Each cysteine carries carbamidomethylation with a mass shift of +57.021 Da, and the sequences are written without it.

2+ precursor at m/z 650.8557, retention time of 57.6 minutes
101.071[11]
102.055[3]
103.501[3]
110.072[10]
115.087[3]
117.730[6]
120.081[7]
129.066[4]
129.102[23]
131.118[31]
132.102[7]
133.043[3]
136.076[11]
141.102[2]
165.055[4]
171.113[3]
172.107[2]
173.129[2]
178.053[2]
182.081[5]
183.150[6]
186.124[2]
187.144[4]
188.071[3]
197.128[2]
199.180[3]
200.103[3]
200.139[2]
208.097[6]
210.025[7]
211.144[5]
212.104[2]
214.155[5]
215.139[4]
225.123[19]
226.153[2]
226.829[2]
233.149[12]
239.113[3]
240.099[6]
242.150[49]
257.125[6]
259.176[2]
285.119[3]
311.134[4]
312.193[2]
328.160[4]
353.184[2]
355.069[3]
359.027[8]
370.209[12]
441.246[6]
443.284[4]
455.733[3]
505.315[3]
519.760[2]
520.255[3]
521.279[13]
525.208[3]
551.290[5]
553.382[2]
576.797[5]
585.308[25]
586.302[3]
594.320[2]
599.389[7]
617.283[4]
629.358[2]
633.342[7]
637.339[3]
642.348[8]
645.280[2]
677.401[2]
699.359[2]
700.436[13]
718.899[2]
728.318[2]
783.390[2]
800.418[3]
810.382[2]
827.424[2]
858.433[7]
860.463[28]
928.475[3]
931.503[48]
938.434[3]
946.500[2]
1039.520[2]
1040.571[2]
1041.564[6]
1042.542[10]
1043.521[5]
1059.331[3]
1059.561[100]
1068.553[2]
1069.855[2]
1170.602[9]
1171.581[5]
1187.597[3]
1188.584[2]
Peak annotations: 101.071 immonium Q, 132.102 y1, 133.043 immonium C(cam), 172.107 internal QA-CO, 183.150 internal PI-CO, 200.103 internal QA, 211.144 internal PI, 214.155 a2, 215.139 y2-H2O, 225.123 b2-NH3, 233.149 y2, 242.150 b2, 257.125 internal QQ, 312.193 internal PIT, 328.160 internal QQA, 353.184 b3-NH3, 370.209 b3, 441.246 b4, 443.284 y4, 521.279 y9-H2O^2+, 576.797 b10-NH3^2+, 585.308 b10^2+, 594.320 y10^2+, 599.389 y5, 642.348 precursor-NH3^2+, 700.436 y6, 858.433 b7, 860.463 y7, 931.503 y8, 1040.571 a9, 1041.564 y9-H2O, 1042.542 y9-NH3, 1059.561 y9, 1068.553 b9, 1170.602 y10-NH3
Best hit: IQQACTRPITL - 0.99
Elemental formula: C55H97N17O17S | Monoisotopic mass: 1299.6969 Da | Matched intensity: 62% | From protein: Choline dehydrogenase, mitochondrial (CHDH, Q8NE62) | Residues: 342-352 | Taxon: Homo sapiens | Precursor neutral mass: 1299.697 Da | Residues the ladder does not order: P8-I9

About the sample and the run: Species of origin: Homo sapiens. Sample conditions: material: prefrontal cortex, sarkosyl-insoluble filament extract; clinical group: FTLD-TDP type C; extract: sarkosyl-insoluble, chymotrypsin digest; fraction: 4. The proteins were cleaved with chymotrypsin. Mass spectrometer: Q Exactive Plus. Fragmentation method: HCD.